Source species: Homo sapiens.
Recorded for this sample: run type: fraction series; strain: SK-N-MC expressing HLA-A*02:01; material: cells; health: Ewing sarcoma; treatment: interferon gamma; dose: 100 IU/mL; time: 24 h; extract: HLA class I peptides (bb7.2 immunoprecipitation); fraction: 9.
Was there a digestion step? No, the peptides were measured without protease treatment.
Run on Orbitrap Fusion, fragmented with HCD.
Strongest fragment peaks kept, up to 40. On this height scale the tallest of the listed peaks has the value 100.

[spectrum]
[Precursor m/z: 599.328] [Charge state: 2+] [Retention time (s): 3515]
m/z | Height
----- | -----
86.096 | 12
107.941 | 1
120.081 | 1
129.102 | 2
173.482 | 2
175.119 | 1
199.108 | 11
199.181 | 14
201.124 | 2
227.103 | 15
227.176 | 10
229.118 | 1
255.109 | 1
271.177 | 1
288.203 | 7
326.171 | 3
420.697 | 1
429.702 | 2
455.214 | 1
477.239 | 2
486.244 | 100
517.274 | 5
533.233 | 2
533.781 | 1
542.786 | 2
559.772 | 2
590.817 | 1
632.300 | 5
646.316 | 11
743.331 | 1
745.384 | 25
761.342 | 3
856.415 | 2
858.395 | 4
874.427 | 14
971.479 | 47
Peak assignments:
| m/z | ion |
|---|---|
| 486.244 | y8++ |
| 971.479 | y8 |
| 745.384 | y6 |
| 227.103 | internal PE |
| 874.427 | y7 |
| 199.181 | a2 |
| 86.096 | imm(L/I) |
| 646.316 | y5 |
| 199.108 | internal PE-CO |
| 227.176 | b2 |
| 288.203 | y2 |
| 517.274 | y4 |
| 326.171 | internal PEV |
| 856.415 | y7-H2O |
| 477.239 | y8-H2O++ |
| 542.786 | y9++ |
| 201.124 | internal EV-CO |
| 455.214 | internal PEVE |
| 229.118 | internal EV |
| 271.177 | y2-NH3 |
| 533.781 | b9++ |
| 590.817 | precursor-NH3++ |
ID: ILPEVENDRL - confident
Modified residues: none
Backbone bonds with an ion: 8 of 9
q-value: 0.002
Organism: Homo sapiens
Precursor neutral mass: 1196.641 Da
Residues the ladder does not order: N7-D8